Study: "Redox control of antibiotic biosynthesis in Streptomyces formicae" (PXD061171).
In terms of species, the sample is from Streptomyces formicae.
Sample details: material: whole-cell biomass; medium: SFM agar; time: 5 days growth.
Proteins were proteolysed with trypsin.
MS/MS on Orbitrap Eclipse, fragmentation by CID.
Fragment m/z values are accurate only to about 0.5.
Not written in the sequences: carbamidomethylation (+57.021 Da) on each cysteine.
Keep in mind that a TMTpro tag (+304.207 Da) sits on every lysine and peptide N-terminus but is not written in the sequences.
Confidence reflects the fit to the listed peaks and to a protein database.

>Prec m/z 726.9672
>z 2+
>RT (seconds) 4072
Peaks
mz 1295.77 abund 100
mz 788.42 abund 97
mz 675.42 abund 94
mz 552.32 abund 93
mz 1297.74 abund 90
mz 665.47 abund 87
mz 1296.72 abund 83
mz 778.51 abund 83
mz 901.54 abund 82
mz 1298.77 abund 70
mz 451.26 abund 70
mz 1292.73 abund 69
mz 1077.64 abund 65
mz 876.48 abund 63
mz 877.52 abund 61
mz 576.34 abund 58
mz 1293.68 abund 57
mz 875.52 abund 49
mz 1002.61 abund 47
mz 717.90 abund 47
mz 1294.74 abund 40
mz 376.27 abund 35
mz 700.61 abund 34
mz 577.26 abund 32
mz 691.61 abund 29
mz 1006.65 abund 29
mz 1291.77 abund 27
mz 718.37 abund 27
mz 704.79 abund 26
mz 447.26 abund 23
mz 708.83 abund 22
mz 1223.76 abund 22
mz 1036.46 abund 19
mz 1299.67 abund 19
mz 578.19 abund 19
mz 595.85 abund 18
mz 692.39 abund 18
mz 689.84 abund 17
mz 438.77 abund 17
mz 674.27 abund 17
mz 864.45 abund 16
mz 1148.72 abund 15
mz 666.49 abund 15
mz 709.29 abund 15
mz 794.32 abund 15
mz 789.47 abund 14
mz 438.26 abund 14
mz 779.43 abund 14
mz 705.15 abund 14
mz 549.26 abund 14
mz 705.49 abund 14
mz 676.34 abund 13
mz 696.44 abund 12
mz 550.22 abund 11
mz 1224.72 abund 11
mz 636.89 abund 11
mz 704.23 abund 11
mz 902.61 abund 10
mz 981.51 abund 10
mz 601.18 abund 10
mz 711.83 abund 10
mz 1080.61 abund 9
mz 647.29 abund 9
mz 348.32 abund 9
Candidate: AAEVIITK
Confidence in the match: 0.99
Calculated monoisotopic mass: 1451.9209 Da
Error: -0.7 ppm
Explained intensity: 44%
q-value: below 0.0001
Precursor neutral mass: 1451.920 Da
Residues whose order the peaks leave open: none
Fragment assignments:
348.32 a(1)
376.27 b(1)
447.26 b(2)
451.26 y(1)
552.32 y(2)
576.34 b(3)
665.47 y(3)
666.49 y(3) isotope
675.42 b(4)
676.34 b(4) isotope
717.90 parent-H2O^2+
778.51 y(4)
779.43 y(4) isotope
788.42 b(5)
789.47 b(5) isotope
901.54 b(6)
902.61 b(6) isotope
1002.61 b(7)
1006.65 y(6)
1077.64 y(7)